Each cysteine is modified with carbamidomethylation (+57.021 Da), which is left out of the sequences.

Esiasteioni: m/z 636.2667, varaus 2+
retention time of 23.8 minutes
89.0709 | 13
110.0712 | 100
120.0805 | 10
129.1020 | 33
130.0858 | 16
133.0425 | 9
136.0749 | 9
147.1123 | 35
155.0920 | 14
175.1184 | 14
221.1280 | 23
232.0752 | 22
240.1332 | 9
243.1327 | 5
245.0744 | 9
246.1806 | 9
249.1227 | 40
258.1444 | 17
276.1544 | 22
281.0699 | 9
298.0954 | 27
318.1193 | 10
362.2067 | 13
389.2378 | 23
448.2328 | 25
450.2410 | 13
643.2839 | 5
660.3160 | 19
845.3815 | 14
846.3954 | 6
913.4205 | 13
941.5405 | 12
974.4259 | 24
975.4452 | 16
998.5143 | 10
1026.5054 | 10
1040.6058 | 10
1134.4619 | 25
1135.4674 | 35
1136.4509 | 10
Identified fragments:
175.1184	y1 +R
448.2328	y3 +IC
660.3160	y5 +PD
845.3815	y7 +NA
974.4259	y8 +E
1134.4619	y9 +C
298.0954	b2 +HC
318.1193	y2-NH3
643.2839	y5-NH3
110.0712	imm H
133.0425	imm C(cam)
Proposed peptides:
1) HCENAPDICR (99%)
Modified residues: only the fixed ones | Formula: C49H78N18O18S2 | Error: +0.4 ppm | Bond coverage: 6 of 9 | Source protein: EGF-like domain-containing protein (MEDL_7973, A0A8S3Q874) | Location: 70-79 | Protein's organism: Mytilus edulis | Measured neutral mass: 1270.519 Da | Residues the ladder does not order: N4-A5, P6-D7, I8-C9

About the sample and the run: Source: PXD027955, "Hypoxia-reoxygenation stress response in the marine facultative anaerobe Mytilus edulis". Origin (species): Mytilus edulis. Sample conditions: material: digestive gland mitochondria; extract: phosphoprotein enrichment; treatment: hypoxia-reoxygenation (10 min anoxia, 15 min reoxygenation). The protein sample was treated with trypsin for digestion. Tandem mass spectra were obtained on Q Exactive.